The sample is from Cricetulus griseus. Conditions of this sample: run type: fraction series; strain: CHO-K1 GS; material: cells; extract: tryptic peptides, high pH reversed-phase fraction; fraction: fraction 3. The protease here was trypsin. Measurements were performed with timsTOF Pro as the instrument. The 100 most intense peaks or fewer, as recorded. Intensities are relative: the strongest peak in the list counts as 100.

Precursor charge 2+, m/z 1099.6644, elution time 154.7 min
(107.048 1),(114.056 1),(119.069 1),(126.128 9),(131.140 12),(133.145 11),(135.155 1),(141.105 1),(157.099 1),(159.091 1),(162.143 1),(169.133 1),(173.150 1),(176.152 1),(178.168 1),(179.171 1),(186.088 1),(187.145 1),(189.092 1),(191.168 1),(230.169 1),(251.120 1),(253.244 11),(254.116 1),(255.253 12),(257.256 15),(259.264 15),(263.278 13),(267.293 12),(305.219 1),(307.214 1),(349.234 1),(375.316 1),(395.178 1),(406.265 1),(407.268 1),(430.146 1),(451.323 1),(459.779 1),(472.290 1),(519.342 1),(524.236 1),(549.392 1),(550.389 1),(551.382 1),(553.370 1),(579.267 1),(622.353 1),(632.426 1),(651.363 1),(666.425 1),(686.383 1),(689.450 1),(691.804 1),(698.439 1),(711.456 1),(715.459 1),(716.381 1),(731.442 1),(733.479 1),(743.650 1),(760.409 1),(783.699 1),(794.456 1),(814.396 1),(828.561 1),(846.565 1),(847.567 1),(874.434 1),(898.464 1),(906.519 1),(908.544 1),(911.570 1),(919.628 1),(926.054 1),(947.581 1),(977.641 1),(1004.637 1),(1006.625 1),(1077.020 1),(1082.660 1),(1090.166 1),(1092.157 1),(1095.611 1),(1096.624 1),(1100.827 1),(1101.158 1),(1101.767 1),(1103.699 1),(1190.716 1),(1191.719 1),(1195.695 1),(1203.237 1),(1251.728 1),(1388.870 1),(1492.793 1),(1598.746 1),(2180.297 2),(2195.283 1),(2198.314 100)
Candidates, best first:
  (+304.21)-TILTLTGVSTLEDVK(+304.21) - 60%
  other - 40%
Matched peaks: [(451.323, "y1"), (550.389, "y2"), (794.456, "y4"), (1095.611, "y7"), (1251.728, "y9"), (406.265, "b1"), (519.342, "b2"), (632.426, "b3"), (733.479, "b4"), (846.565, "b5"), (1004.637, "b7"), (1103.699, "b8"), (1190.716, "b9"), (715.459, "b4-H2O"), (828.561, "b5-H2O"), (2198.314, "precursor"), (126.128, "reporter ion"), (131.140, "reporter ion"), (133.145, "reporter ion"), (135.155, "reporter ion"), (847.567, "b5 iso1")]